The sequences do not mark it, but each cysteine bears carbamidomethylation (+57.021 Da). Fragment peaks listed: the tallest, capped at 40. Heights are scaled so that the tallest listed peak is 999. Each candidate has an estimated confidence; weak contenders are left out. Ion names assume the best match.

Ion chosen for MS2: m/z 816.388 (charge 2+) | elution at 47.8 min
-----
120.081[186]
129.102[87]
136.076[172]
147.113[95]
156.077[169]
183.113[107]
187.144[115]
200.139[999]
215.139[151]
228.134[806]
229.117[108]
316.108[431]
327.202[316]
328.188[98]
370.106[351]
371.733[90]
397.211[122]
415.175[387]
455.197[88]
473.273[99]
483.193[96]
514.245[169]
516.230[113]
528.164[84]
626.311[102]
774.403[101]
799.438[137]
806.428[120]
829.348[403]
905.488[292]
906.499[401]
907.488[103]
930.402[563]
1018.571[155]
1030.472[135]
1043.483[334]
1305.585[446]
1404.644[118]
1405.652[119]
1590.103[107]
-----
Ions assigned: 156.077 -> y1; 316.108 -> y2; 415.175 -> y3; 514.245 -> y4; 829.348 -> y7; 930.402 -> y8; 1043.483 -> y9; 1305.585 -> y11; 1404.644 -> y12; 228.134 -> b2; 327.202 -> b3; 200.139 -> a2; 187.144 -> int(LT-CO); 215.139 -> int(LT); 229.117 -> int(EV); 328.188 -> int(LVD); 120.081 -> imm. F; 1405.652 -> y12 isotope
Matches: {"NLVDFLTGEEVVCH": "99%"}
PTMs: only the fixed ones | Formula: C71H110N18O24S | Theoretical neutral mass: 1630.7661 Da | Share of listed intensity explained: 65% | Neutral mass: 1630.761 Da | Residues whose order the peaks leave open: N1-L2, D4-F5, G8-E10

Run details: Species of origin: Homo sapiens. Conditions of this sample: run type: fraction series; strain: Hep3B; material: cells; health: hepatocellular carcinoma; method: Q Exactive, data-dependent LC-MS/MS; fraction: fraction 6. Acquired with HCD fragmentation.